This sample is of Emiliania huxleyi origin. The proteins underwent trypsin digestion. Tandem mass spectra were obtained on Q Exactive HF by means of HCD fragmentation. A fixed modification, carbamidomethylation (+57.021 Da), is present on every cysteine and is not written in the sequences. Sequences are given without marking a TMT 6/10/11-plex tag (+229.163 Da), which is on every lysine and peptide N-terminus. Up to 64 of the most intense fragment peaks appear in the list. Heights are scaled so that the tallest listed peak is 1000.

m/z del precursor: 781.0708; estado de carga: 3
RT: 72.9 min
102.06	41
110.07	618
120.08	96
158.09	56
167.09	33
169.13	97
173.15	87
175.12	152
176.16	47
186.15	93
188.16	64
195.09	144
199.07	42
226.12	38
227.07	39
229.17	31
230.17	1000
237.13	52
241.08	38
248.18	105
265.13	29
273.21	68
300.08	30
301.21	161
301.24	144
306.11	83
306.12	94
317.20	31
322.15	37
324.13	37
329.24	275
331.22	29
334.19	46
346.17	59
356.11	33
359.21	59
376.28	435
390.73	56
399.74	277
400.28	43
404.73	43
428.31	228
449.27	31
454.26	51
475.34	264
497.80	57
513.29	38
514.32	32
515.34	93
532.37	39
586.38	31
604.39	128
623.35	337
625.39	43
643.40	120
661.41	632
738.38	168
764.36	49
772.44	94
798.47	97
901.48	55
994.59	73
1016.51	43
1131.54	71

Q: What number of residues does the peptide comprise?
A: Residues: 17.

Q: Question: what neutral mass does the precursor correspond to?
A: With 1.00728 as the proton mass, (m/z − 1.00728) × 3 = 2340.191 Da.

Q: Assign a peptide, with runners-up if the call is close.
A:
1. VVSQEEDDSEPVHGEVK | secure, 99%

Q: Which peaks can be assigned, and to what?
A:
intact tag	230.17
y4+	661.41
immonium H	110.07
y1+	376.28
y5++	399.74
b1+	329.24
y2+	475.34
b2+	428.31
internal HG	195.09
a1+	301.24
y3+	604.39
b4+	643.40
y5+	798.47
b5+	772.44
internal HGE-H2O	306.12
b3+	515.34
y7+	994.59
b8+	1131.54
y7++	497.80
y5-H2O++	390.73
b6+	901.48
internal VH	237.13
internal PVH	334.19
b4-H2O+	625.39
b7+	1016.51
immonium E	102.06
internal HGE	324.13
internal HG-CO	167.09
y3-H2O+	586.38
y6++	449.27

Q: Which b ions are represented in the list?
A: b1, b2, b3, b4, b5, b6, b7 and b8.

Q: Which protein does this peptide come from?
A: Polyketide synthase (PKS7, R1D509), residues 18322 to 18338; the same sequence is also encoded elsewhere (other genes: 2).